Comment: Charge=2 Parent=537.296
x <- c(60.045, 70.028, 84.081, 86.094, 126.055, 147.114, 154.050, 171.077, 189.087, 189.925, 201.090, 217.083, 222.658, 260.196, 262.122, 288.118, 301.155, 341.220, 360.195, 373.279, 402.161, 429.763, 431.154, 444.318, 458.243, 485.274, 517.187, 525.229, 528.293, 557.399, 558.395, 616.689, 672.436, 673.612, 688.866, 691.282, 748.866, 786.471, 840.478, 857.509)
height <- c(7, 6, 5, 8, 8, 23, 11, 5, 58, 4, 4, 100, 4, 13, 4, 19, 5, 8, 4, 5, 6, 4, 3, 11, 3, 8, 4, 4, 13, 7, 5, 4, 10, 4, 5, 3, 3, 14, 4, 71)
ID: SEANDIALLK (prob. 0.99)
PTMs: none; Formula: C46H80N12O17; Backbone bonds with an ion: 8 of 9; Protein match: Acrosin (ACR, F6ZRT9); Location: 139-148; Species: Equus caballus; Order not fixed by the main ion series: S1-E2
Fragment annotation: 147.114 is y1+, 260.196 is y2+, 373.279 is y3+, 444.318 is y4+, 557.399 is y5+, 672.436 is y6+, 786.471 is y7+, 857.509 is y8+, 217.083 is b2+, 288.118 is b3+, 402.161 is b4+, 517.187 is b5+, 840.478 is y8-NH3+, 485.274 is y9-NH3++, 60.045 is a1+, 189.087 is a2+, 528.293 is precursor-H2O++, 84.081 is K-NH3 immonium, 86.094 is L/I immonium

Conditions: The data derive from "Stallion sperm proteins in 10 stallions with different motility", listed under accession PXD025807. The specimen is from Equus caballus. Conditions of this sample: material: spermatozoa; method: reversed-phase UHPLC, positive ESI, Q-TOF, auto MS/MS, label-free. Digestion: trypsin. MS2 fragmentation method: CID.